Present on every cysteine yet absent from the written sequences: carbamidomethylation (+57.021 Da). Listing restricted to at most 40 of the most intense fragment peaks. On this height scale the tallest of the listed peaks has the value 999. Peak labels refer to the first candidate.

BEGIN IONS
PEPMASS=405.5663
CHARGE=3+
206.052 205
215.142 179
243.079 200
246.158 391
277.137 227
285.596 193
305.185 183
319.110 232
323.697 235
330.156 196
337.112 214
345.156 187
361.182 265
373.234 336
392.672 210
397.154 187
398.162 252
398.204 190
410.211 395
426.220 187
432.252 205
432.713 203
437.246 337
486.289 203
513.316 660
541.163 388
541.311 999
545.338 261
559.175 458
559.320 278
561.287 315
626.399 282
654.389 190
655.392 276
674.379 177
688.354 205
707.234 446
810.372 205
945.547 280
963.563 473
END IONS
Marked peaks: 246.16 = y2 +AR, 361.18 = y3 +D, 674.38 = y6 +LVT, 486.29 = y9²⁺ +PSI, 541.31 = b5, 654.39 = b6 +L, 410.21 = b4-H2O, 513.32 = a5, 626.40 = a6
Rank 1: RSPSILVTDAR
Estimated confidence: secure
Mods: none
Elemental formula: C51H91N17O17
Error: -0.7 ppm
Bonds covered: 5 of 10
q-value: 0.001
Protein: Sporulation protein RMD8 (RMD8, P43620)
Residues: 16-26
Organism: Saccharomyces cerevisiae
Residues whose order the peaks leave open: R1-S2, P3-I5, V7-T8, A10-R11

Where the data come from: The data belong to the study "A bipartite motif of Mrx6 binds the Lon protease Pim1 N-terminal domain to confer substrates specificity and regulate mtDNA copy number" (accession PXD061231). Species sampled: Saccharomyces cerevisiae. Recorded for this sample: material: mitochondria. Peptides were produced with trypsin as the protease. The mass spectrometer was impact II. Where isotope peaks gave a fragment's charge, it was converted to its singly charged m/z.